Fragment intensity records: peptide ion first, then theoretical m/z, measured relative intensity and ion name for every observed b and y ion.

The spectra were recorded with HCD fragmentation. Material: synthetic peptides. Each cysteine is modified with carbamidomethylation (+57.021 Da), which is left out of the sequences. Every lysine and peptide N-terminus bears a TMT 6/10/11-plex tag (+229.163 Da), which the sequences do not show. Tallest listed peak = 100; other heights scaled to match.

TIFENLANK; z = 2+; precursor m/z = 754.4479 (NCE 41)
mass_to_charge=1177.678, relInt=7, ion=y8;
mass_to_charge=1132.620, relInt=4, ion=b8;
mass_to_charge=1064.594, relInt=16, ion=y7;
mass_to_charge=1018.577, relInt=11, ion=b7;
mass_to_charge=947.540, relInt=16, ion=b6;
mass_to_charge=917.525, relInt=10, ion=y6;
mass_to_charge=834.456, relInt=38, ion=b5;
mass_to_charge=788.483, relInt=24, ion=y5;
mass_to_charge=720.413, relInt=31, ion=b4;
mass_to_charge=674.440, relInt=15, ion=y4;
mass_to_charge=591.370, relInt=28, ion=b3;
mass_to_charge=561.356, relInt=41, ion=y3;
mass_to_charge=490.319, relInt=42, ion=y2;
mass_to_charge=444.302, relInt=47, ion=b2;
mass_to_charge=376.276, relInt=100, ion=y1;
mass_to_charge=331.218, relInt=83, ion=b1

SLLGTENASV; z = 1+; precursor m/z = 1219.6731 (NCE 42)
mass_to_charge=944.525, relInt=3, ion=b7;
mass_to_charge=830.482, relInt=5, ion=b6;
mass_to_charge=701.440, relInt=7, ion=b5;
mass_to_charge=600.392, relInt=21, ion=b4;
mass_to_charge=543.370, relInt=24, ion=b3;
mass_to_charge=430.286, relInt=66, ion=b2;
mass_to_charge=317.202, relInt=100, ion=b1;
mass_to_charge=205.118, relInt=1, ion=y2

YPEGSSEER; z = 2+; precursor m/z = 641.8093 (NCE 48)
mass_to_charge=979.457, relInt=1, ion=b7;
mass_to_charge=890.385, relInt=20, ion=y8;
mass_to_charge=850.414, relInt=4, ion=b6;
mass_to_charge=793.332, relInt=4, ion=y7;
mass_to_charge=763.382, relInt=6, ion=b5;
mass_to_charge=676.350, relInt=9, ion=b4;
mass_to_charge=664.290, relInt=25, ion=y6;
mass_to_charge=619.329, relInt=12, ion=b3;
mass_to_charge=607.268, relInt=2, ion=y5;
mass_to_charge=520.236, relInt=5, ion=y4;
mass_to_charge=490.286, relInt=2, ion=b2;
mass_to_charge=433.204, relInt=4, ion=y3;
mass_to_charge=393.234, relInt=64, ion=b1;
mass_to_charge=304.162, relInt=67, ion=y2;
mass_to_charge=175.119, relInt=100, ion=y1

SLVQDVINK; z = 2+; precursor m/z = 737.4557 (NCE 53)
mass_to_charge=772.440, relInt=12, ion=b5;
mass_to_charge=657.413, relInt=4, ion=b4;
mass_to_charge=603.403, relInt=1, ion=y3;
mass_to_charge=529.355, relInt=11, ion=b3;
mass_to_charge=490.319, relInt=4, ion=y2;
mass_to_charge=473.282, relInt=1, ion=y6 2+;
mass_to_charge=430.286, relInt=37, ion=b2;
mass_to_charge=376.276, relInt=6, ion=y1;
mass_to_charge=317.202, relInt=100, ion=b1